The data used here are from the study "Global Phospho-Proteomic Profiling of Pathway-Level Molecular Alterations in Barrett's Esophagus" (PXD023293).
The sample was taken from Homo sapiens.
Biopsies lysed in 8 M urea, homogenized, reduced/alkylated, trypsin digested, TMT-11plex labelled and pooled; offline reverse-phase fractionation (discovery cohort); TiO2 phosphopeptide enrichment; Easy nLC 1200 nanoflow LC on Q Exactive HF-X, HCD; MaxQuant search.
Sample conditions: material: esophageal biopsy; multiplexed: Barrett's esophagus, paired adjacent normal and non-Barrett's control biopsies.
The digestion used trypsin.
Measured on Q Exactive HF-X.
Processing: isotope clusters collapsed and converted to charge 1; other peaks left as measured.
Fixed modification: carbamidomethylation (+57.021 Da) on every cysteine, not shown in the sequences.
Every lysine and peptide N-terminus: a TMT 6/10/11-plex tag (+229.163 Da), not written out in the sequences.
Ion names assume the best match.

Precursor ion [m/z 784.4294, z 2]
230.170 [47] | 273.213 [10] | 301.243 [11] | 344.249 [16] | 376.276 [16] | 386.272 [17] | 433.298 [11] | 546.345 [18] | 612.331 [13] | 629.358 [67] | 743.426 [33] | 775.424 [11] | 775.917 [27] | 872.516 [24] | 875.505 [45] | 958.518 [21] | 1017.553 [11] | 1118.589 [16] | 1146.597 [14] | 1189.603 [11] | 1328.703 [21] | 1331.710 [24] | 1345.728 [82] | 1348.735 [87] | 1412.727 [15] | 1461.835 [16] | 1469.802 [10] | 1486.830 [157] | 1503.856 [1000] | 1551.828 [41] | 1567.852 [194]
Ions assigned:
376.28	y1
386.27	b1
629.36	b3
958.52	b6
546.35	y3-CH4SO
875.51	y6-CH4SO
1118.59	y8-CH4SO
612.33	b3-NH3
775.42	parent-H2O(2+)
775.92	parent-NH3(2+)
1567.85	parent
230.17	whole tag
Rank 1: RQDSLESM(ox)K - 90%
Formula: C59[13C]8H116N16[15N]2O22S
Theoretical neutral mass: 1566.8441 Da
Bond coverage: 4 of 8
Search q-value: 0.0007
Precursor neutral mass: 1566.844 Da
Residues whose order the peaks leave open: Q2-D3, S4-E6, S7-M8